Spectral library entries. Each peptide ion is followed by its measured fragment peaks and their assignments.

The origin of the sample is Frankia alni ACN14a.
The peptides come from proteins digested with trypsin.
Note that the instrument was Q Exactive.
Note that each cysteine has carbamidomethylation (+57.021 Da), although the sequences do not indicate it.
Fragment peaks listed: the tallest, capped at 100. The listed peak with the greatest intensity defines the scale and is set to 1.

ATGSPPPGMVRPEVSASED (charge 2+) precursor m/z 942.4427
- 784.374:1.00 y15^2
- 735.848:0.68 y14^2
- 1035.066:0.55
- 1373.637:0.45 y13
- 1470.690:0.43 y14
- 1567.743:0.28 y15
- 865.966:0.22
- 660.383:0.19
- 173.092:0.12 b2
- 687.321:0.12 y13^2
- 214.118:0.11
- 1235.651:0.10
- 285.156:0.10
- 717.857:0.10
- 317.146:0.10 b4
- 195.113:0.09 internal PP
- 1163.628:0.09
- 299.135:0.09 b4-H2O
- 1276.580:0.08 y12
- 272.123:0.08
- 396.187:0.08 b5-H2O
- 217.082:0.08 internal SE
- 1099.594:0.08
- 212.103:0.07 b3-H2O
- 669.327:0.07
- 240.134:0.07
- 1207.630:0.07
- 169.097:0.07
- 1135.601:0.07
- 245.077:0.07 y2-H2O
- 989.457:0.07 y9
- 1452.705:0.06
- 414.197:0.06 b5
- 1100.578:0.06
- 175.119:0.06
- 1453.688:0.06
- 1355.645:0.05
- 915.996:0.05
- 726.843:0.05 y14-H2O^2
- 1088.530:0.05 y10
- 167.118:0.05 internal PP-CO
- 775.369:0.05 y15-H2O^2
- 511.250:0.05 b6
- 350.119:0.05 y3
- 1135.102:0.04
- 1271.158:0.04
- 311.170:0.04
- 1207.137:0.04
- 610.308:0.04
- 257.160:0.04
- 915.510:0.04
- 653.839:0.04
- 653.340:0.04
- 143.082:0.04
- 242.114:0.04 internal GSP
- 1713.890:0.04
- 289.151:0.04 a4
- 1319.748:0.04
- 1219.575:0.04
- 740.245:0.04
- 951.033:0.04
- 987.034:0.03
- 1024.524:0.03
- 833.353:0.03 y8
- 482.241:0.03 internal PPGMV
- 356.193:0.03
- 708.850:0.03
- 1051.537:0.03 b11
- 951.523:0.03
- 853.349:0.03
- 1090.569:0.03
- 1376.695:0.03 b14
- 224.103:0.03 internal GSP-H2O
- 145.097:0.03 a2
- 378.177:0.03
- 263.087:0.03 y2
- 539.259:0.03
- 1218.629:0.03
- 609.819:0.03
- 1026.559:0.03
- 271.140:0.03
- 155.082:0.03 b2-H2O
- 252.134:0.03 internal PPG
- 145.061:0.03 internal GS
- 557.268:0.03
- 246.108:0.03 internal TGS
- 493.242:0.03 b6-H2O
- 1240.588:0.03
- 270.145:0.03
- 735.396:0.03
- 228.098:0.02 internal TGS-H2O
- 678.319:0.02 y13-H2O^2
- 1338.651:0.02
- 297.155:0.02
- 328.197:0.02
- 767.388:0.02
- 311.207:0.02
- 508.191:0.02 y5
- 342.177:0.02
- 1337.648:0.02
Estimated probability: 99%

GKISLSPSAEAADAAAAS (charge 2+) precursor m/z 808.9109
- 143.082:1.00
- 642.273:0.91
- 614.313:0.84 b13^2
- 258.108:0.79 internal AAD
- 129.102:0.76
- 586.357:0.76 b6
- 186.124:0.67 b2
- 177.087:0.66 y2
- 230.114:0.55 y3-H2O
- 385.171:0.55 internal PSAE
- 499.326:0.54 b5
- 159.076:0.53 y2-H2O
- 649.833:0.53 b14^2
- 329.145:0.45 internal AADA
- 729.304:0.44
- 527.248:0.44 internal PSAEAA
- 640.828:0.43 b14-H2O^2
- 456.207:0.43 internal PSAEA
- 970.522:0.42 b10
- 713.309:0.41
- 115.087:0.38
- 784.347:0.38
- 627.324:0.38
- 1369.706:0.36 b15
- 1298.665:0.36 b14
- 657.392:0.34
- 676.346:0.34 b15-H2O^2
- 201.123:0.33
- 238.117:0.32 internal PSA-H2O
- 386.241:0.32 b4
- 1041.567:0.32 b11
- 214.119:0.31 internal AAA
- 173.128:0.30
- 728.433:0.30
- 1227.625:0.28 b13
- 855.386:0.28
- 400.184:0.28
- 605.313:0.28 b13-H2O^2
- 619.802:0.28
- 472.207:0.28
- 185.091:0.27
- 685.354:0.27 b15^2
- 871.379:0.27
- 187.071:0.26
- 800.334:0.26
- 1112.588:0.25 b12
- 570.373:0.24
- 257.161:0.24
- 543.237:0.23
- 841.486:0.23 b9
- 568.348:0.22 b6-H2O
- 521.280:0.22 b11^2
- 596.264:0.21
- 585.293:0.21
- 272.123:0.20 internal SPS
- 671.348:0.20
- 256.128:0.20 internal PSA
- 624.261:0.20
- 351.202:0.19
- 695.296:0.19
- 635.833:0.18
- 600.264:0.18
- 766.336:0.17
- 343.160:0.17 internal SPSA
- 711.866:0.17 b16-H2O^2
- 593.289:0.17
- 325.149:0.17
- 471.218:0.16
- 157.097:0.16
- 248.123:0.16 y3
- 401.239:0.15 internal ISLS
- 1056.533:0.15
- 458.187:0.15
- 985.501:0.15
- 296.195:0.15
- 542.801:0.15
- 301.150:0.15 y4-H2O
- 756.395:0.15 b17^2
- 288.155:0.15 internal SLS
- 584.284:0.14
- 662.839:0.14
- 534.292:0.14
- 299.207:0.14 b3
- 169.097:0.14 b2-NH3
- 656.328:0.14
- 720.871:0.14 b16^2
- 1440.730:0.14 b16
- 201.087:0.14
- 529.231:0.13
- 853.366:0.13
- 557.301:0.13
- 547.794:0.13 b12-H2O^2
- 372.190:0.13 y5-H2O
- 440.176:0.13
- 369.141:0.13
- 266.186:0.13
- 215.740:0.13
- 1042.549:0.12
- 529.336:0.12
- 556.802:0.08 b12^2
Estimated probability: 99%

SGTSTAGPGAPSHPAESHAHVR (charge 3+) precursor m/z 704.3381
- 1003.509:1.00 y9
- 803.894:0.92 y16^2
- 662.829:0.76 y12^2
- 775.385:0.67 y15^2
- 839.921:0.36 y17^2 iso1
- 1324.661:0.35 y12
- 502.260:0.21 y9^2
- 839.420:0.21 y17^2
- 246.110:0.20 b3
- 215.543:0.20
- 171.077:0.19
- 890.447:0.18
- 840.411:0.17
- 591.375:0.11
- 175.120:0.11 y1
- 469.206:0.10
- 604.286:0.10
- 889.935:0.09 y18^2
- 416.176:0.09 b5-H2O
- 487.214:0.09 b6-H2O
- 727.360:0.08
- 215.521:0.08
- 200.104:0.08
- 682.671:0.08
- 698.342:0.07 y13^2
- 547.261:0.07 internal PGAPSH
- 526.227:0.07
- 283.143:0.07 internal AGPG
- 315.129:0.07 b4-H2O
- 933.449:0.07 y19^2
- 322.154:0.06 internal PSH
- 1227.599:0.06 y11
- 255.144:0.06
- 398.168:0.06
- 706.377:0.06 y6
- 297.122:0.06
- 517.933:0.06
- 451.200:0.06
- 228.099:0.06 b3-H2O
Estimated probability: 99%

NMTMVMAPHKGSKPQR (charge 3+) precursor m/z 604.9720
- 784.414:1.00 y14^2
- 170.092:0.99
- 517.797:0.86 y9^2
- 1034.587:0.69 y9
- 733.890:0.66 y13^2
- 218.096:0.63 a2
- 618.836:0.61 y11^2
- 668.371:0.57 y12^2
- 672.380:0.54 y6
- 246.091:0.46 b2
- 596.809:0.37
- 800.475:0.33 y7
- 233.095:0.31 internal MT
- 175.119:0.29 y1
- 553.316:0.28 y10^2
- 329.127:0.28 b3-H2O
- 596.324:0.26
- 469.270:0.25 y8^2
- 855.416:0.22
- 235.119:0.21 internal PH
- 400.231:0.20 y3
- 347.138:0.17 b3
- 153.066:0.16
- 1105.625:0.16 y10
- 205.100:0.16 internal MT-CO
- 332.163:0.15 internal TMV
- 937.534:0.15 y8
- 231.116:0.15 internal MV
- 564.808:0.15
- 363.211:0.13 internal PHK
- 200.140:0.13
- 1236.665:0.12 y11
- 229.064:0.08 b2-NH3
- 564.311:0.08
- 129.103:0.07
- 157.097:0.07
- 246.155:0.07
- 266.161:0.07 internal HK
- 854.922:0.07
- 718.341:0.07
- 203.121:0.06 internal MV-CO
- 201.070:0.06
- 216.601:0.06
- 159.059:0.06
- 669.364:0.06
- 565.296:0.06
- 508.788:0.06 y9-H2O^2
- 968.486:0.05
- 346.125:0.05
- 775.395:0.05
- 330.109:0.05 b3-NH3
- 762.396:0.05
- 214.153:0.04
- 593.634:0.04
- 845.935:0.04
- 187.071:0.04
- 570.284:0.04
- 183.113:0.04
- 1106.608:0.04
- 1189.353:0.04
- 982.509:0.04
- 288.202:0.04
- 207.123:0.04 internal PH-CO
Estimated probability: 99%

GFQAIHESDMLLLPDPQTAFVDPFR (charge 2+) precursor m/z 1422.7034
- 1177.601:1.00 y10
- 419.240:0.74 y3
- 1389.681:0.53 y12
- 1455.732:0.30 b13
- 1342.648:0.30 b12
- 1229.563:0.23 b11
- 1502.767:0.20 y13
- 783.379:0.16 b7
- 404.193:0.16 b4
- 1116.478:0.15 b10
- 654.337:0.14 b6
- 985.438:0.13 b9
- 1615.849:0.11 y14
- 1667.814:0.10 b15
- 333.156:0.09 b3
- 939.462:0.09
- 2062.030:0.08 y18
- 826.377:0.08
- 1859.984:0.06 y16
- 2328.135:0.06 y20
- 1728.935:0.05 y15
- 2191.077:0.05 y19
- 626.341:0.05 a6
- 713.292:0.05
- 870.412:0.05 b8
- 517.280:0.04 b5
- 1201.563:0.04 a11
- 534.267:0.04 y4
- 1314.655:0.03 a12
- 755.384:0.03 a7
- 2426.171:0.03 b22
- 780.406:0.03 y6
- 469.167:0.03 internal HESD
- 1975.026:0.03
- 1292.631:0.03 y11
- 402.215:0.03 y3-NH3
- 1976.005:0.03
- 1165.071:0.03
- 267.109:0.03 internal HE
- 1151.543:0.03
- 1427.743:0.03 a13
- 851.439:0.03 y7
- 952.495:0.03 y8
- 401.227:0.02 y3-H2O
- 2193.022:0.02
- 1088.481:0.02 a10
- 1324.647:0.02 b12-H2O
- 1438.721:0.02 b13-H2O iso1
- 1437.728:0.02 b13-H2O
- 673.333:0.02
- 1211.555:0.02 b11-H2O
- 489.283:0.02 a5
- 1414.197:0.02 p-NH3^2
- 600.204:0.02
- 1372.665:0.02 y12-NH3
- 609.313:0.02
- 1010.495:0.02
- 1052.551:0.02
- 1164.588:0.02
- 1909.927:0.02
- 1160.589:0.02
- 971.449:0.02
- 1649.785:0.02
- 897.414:0.01
- 798.381:0.01
- 1098.470:0.01 b10-H2O
- 852.427:0.01
- 1133.565:0.01
- 1123.575:0.01
- 205.098:0.01 b2
- 1910.905:0.01
- 380.194:0.01 internal IHE
- 759.367:0.01
- 1413.742:0.01
- 1293.653:0.01
- 967.432:0.01 b9-H2O
- 472.256:0.01
- 1159.600:0.01 y10-H2O
- 633.336:0.01 y5
- 1165.547:0.01
- 1084.534:0.01
- 376.197:0.01 a4
- 1297.622:0.01
- 781.387:0.01
- 685.300:0.01
Estimated probability: 99%